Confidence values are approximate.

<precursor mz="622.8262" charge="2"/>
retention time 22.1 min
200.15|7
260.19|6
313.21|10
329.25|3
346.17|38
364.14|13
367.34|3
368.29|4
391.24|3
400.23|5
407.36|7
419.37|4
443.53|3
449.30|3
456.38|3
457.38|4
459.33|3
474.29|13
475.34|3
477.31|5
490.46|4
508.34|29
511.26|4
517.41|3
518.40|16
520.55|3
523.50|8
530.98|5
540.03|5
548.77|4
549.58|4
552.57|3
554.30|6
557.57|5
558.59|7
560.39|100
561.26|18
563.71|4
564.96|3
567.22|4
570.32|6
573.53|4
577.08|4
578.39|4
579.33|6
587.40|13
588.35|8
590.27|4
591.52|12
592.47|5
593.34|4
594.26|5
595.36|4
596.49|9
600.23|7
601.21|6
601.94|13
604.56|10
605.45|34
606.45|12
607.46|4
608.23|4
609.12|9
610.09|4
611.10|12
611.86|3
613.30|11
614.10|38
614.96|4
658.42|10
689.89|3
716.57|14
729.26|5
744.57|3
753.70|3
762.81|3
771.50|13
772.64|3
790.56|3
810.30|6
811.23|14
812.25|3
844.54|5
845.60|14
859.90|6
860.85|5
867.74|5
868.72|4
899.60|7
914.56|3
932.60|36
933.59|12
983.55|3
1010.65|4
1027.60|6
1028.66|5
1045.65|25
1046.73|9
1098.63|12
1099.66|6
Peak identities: 346.17: y(3) +QAK | 474.29: y(4) +Q | 587.40: y(5) +I | 716.57: y(6) +E | 845.60: y(7) +E | 932.60: y(8) +S | 1045.65: y(9) +I | 200.15: b(2) +[Carbamidomethyl]-AA | 313.21: b(3) +I | 400.23: b(4) +S | 658.42: b(6) +EE | 771.50: b(7) +I | 899.60: b(8) +Q | 1098.63: b(10) +QA | 329.25: y(3)-NH3 | 456.38: y(4)-H2O | 457.38: y(4)-NH3 | 914.56: y(8)-H2O | 511.26: b(5)-H2O | 1010.65: b(9)-NH3 | 614.10: parent-H2O++ | 475.34: y(4) isotope | 772.64: b(7) isotope | 933.59: y(8) isotope | 1046.73: y(9) isotope
Assignment: [Carbamidomethyl]-AAISEEIQQAK (moderate)
Measured neutral mass: 1243.638 Da

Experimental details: Species sampled: Bacillus subtilis subsp. subtilis str. 168. Recorded for this sample: strain: 168 trp+; material: cells (intracellular proteins); extract: Lys-C digest; method: LTQ Orbitrap Elite, CID. Precursors were fragmented using CID. Fragment m/z values are accurate only to about 0.5.